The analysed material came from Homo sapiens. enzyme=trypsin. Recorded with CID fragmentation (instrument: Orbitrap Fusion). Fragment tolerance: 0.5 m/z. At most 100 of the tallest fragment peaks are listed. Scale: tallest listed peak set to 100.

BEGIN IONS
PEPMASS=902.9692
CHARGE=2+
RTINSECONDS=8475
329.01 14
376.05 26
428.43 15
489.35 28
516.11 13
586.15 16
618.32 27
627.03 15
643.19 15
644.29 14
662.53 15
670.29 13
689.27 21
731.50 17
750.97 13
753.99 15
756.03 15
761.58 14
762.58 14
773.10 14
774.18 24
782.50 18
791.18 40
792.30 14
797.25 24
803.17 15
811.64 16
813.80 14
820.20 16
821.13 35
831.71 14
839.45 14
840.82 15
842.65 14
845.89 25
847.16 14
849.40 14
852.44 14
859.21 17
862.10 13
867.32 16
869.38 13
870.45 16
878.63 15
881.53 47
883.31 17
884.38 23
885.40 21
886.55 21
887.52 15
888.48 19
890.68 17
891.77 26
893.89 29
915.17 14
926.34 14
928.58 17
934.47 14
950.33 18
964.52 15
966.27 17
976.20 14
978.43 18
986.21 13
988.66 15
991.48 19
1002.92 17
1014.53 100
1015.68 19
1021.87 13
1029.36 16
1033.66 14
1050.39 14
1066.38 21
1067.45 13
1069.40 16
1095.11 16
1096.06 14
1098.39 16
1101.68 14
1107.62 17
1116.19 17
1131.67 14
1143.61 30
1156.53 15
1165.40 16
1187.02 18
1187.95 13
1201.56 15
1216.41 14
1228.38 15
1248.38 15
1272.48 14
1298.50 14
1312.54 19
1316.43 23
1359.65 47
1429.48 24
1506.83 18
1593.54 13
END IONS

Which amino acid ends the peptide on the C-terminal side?
Lysine (K).

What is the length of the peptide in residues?
13 residues in total.

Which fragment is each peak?
- y6, 1014.53
- y9, 1359.65
- b7, 791.18
- y7, 1143.61
- precursor-H2O++, 893.89
- y2, 489.35
- y3, 618.32
- y1, 376.05
- y12++, 845.89
- b7-NH3, 774.18
- b12, 1429.48
- b11, 1316.43
- y6 isotope, 1015.68
- b8, 888.48
- y10, 1506.83
- y4, 731.50
- y10++, 753.99
- y8, 1272.48
- b7 isotope, 792.30
- b11-H2O, 1298.50
- b5-NH3, 516.11

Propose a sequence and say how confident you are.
{"NPSFSEEPWLEIK[+229.1629]": "99%"}

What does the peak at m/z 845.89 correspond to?
The peak at m/z 845.89 belongs to y12++, i.e. the last 12 residues (PSFSEEPWLEIK), charge 2+.

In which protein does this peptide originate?
Nesprin-2 (SYNE2, Q8WXH0), residues 2215 to 2227.

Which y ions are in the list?
y1, y2, y3, y4, y6, y7, y8, y9, y10 and y12.